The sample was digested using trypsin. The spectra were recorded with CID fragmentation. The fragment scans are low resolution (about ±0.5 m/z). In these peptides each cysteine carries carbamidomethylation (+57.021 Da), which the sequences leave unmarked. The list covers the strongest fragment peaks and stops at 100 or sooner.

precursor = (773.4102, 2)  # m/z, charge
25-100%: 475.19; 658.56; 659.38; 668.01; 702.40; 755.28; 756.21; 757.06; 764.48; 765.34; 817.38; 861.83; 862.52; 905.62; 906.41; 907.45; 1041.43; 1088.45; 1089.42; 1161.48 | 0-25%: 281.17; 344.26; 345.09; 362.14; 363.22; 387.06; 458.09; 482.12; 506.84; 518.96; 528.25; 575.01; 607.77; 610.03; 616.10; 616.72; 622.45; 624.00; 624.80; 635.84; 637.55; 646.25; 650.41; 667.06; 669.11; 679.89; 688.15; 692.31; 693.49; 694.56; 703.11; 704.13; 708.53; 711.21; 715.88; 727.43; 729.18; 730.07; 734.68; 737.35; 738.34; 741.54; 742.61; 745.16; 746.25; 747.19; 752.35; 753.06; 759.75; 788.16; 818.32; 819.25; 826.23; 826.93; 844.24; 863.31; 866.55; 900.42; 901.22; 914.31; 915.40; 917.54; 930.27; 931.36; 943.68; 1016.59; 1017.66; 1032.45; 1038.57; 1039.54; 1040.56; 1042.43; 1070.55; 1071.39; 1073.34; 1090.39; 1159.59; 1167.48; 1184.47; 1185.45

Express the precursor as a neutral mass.
From (m/z − 1.00728) × 2 we get 1544.806 Da.

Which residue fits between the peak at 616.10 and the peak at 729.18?
The distance between the peaks is 113.08, which fits the residue mass of leucine or isoleucine (L/I), 113.08.

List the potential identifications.
IGDTAGTIDNIIQSK
ID confidence: very high

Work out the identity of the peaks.
  362.14 y3
  387.06 b4
  458.09 b5
  475.19 y4
  616.10 b7
  702.40 y6
  729.18 b8
  764.48 precursor-H2O²⁺
  817.38 y7
  818.32 y7 M+1
  844.24 b9
  1071.39 b11
  1088.45 y10
  1089.42 y10 M+1
  1159.59 y11
  1167.48 b12-NH3
  1184.47 b12
  1185.45 b12 M+1

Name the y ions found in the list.
y3, y4, y6, y7, y10 and y11.

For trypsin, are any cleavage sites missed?
Missed sites: 0.

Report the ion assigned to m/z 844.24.
m/z 844.24 is due to b9, that is, the first 9 residues (IGDTAGTID), charge 1+.

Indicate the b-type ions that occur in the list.
b4, b5, b7, b8, b9, b11 and b12.